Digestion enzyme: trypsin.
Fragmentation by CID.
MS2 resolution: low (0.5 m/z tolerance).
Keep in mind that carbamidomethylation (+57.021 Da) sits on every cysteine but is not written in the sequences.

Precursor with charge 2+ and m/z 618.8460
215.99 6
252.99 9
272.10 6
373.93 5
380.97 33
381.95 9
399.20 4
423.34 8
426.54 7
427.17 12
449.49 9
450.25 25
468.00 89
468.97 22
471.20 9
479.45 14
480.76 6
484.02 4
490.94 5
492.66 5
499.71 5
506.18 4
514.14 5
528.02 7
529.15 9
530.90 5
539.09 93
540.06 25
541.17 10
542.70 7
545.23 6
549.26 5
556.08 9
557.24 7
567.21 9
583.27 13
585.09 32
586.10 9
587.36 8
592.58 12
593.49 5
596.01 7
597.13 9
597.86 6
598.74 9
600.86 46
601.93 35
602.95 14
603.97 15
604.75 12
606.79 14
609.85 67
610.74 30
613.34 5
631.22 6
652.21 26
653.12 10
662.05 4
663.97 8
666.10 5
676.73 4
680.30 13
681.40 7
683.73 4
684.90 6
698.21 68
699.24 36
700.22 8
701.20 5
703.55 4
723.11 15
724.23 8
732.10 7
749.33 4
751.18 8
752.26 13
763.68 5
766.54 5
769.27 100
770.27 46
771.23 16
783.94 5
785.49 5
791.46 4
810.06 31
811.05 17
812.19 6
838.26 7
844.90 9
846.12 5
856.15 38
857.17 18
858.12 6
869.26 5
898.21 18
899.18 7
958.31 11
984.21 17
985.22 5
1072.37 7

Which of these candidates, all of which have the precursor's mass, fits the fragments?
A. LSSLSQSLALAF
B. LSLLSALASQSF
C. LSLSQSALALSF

B: LSLLSALASQSF. b and y ions that find a matching peak: 2 for A, 14 for B and 3 for C.

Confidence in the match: 0.99
Peak identities:
* 252.99 = y2
* 380.97 = y3
* 468.00 = y4
* 539.09 = y5
* 652.21 = y6
* 723.11 = y7
* 810.06 = y8
* 427.17 = b4
* 514.14 = b5
* 585.09 = b6
* 698.21 = b7
* 769.27 = b8
* 856.15 = b9
* 984.21 = b10
* 567.21 = b6-H2O
* 680.30 = b7-H2O
* 751.18 = b8-H2O
* 838.26 = b9-H2O
* 399.20 = a4
* 609.85 = precursor-H2O^2+
* 381.95 = y3 13C
* 468.97 = y4 13C
* 540.06 = y5 13C
* 586.10 = b6 13C
* 653.12 = y6 13C
* 681.40 = b7-H2O 13C
* 699.24 = b7 13C
* 724.23 = y7 13C
* 770.27 = b8 13C
* 811.05 = y8 13C
* 857.17 = b9 13C
* 985.22 = b10 13C